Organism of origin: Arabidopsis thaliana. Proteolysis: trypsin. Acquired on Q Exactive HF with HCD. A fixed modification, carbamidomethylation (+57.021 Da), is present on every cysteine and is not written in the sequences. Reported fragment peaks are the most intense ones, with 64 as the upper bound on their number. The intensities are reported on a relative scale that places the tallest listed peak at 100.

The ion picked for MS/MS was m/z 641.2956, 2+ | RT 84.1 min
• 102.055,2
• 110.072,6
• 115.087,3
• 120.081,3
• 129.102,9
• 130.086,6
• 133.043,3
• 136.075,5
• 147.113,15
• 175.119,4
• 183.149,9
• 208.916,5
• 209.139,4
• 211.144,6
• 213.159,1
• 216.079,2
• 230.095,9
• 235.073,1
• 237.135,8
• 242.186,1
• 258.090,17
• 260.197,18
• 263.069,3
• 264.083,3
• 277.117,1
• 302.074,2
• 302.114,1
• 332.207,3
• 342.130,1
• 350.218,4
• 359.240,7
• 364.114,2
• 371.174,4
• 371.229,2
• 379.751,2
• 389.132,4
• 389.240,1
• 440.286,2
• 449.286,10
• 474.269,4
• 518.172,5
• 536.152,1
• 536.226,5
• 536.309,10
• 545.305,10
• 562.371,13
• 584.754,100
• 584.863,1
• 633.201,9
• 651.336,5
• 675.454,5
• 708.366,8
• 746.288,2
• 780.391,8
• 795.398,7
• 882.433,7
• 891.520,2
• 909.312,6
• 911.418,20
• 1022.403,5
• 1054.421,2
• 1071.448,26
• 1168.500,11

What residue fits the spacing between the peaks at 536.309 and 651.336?
Taking the difference yields 115.027, in agreement with aspartate (D), residue mass 115.027.

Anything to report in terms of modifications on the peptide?
No reportable modification.

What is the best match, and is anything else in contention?
IPCMEDFELK
Confidence: high, 99%

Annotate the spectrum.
{"imm. E": 102.055, "imm. F": 120.081, "y(1)-H2O": 129.102, "y(1)-NH3": 130.086, "imm. C(cam)": 133.043, "y(1)": 147.113, "a(2)": 183.149, "b(2)": 211.144, "int. PC-CO": 230.095, "y(2)-H2O": 242.186, "int. PC": 258.090, "y(2)": 260.197, "int. FE": 277.117, "b(3)": 371.174, "y(3)-H2O": 371.229, "int. PCM": 389.132, "y(3)": 389.240, "int. PCME": 518.172, "int. CMED": 536.152, "y(8) 2+": 536.226, "y(4)": 536.309, "y(9) 2+": 584.754, "int. PCMED": 633.201, "y(5)": 651.336, "b(6)": 746.288, "y(7)": 911.418, "b(8)": 1022.403, "y(8)-NH3": 1054.421, "y(8)": 1071.448, "y(9)": 1168.500}

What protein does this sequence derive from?
Bifunctional UDP-glucose 4-epimerase and UDP-xylose 4-epimerase 1 (UGE1, Q42605), residues 144 to 153 (not unique: other genes encoding it, 1).

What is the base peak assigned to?
m/z 584.754 is assigned as y(9) 2+, that is, the last 9 residues (PCMEDFELK), charge 2+.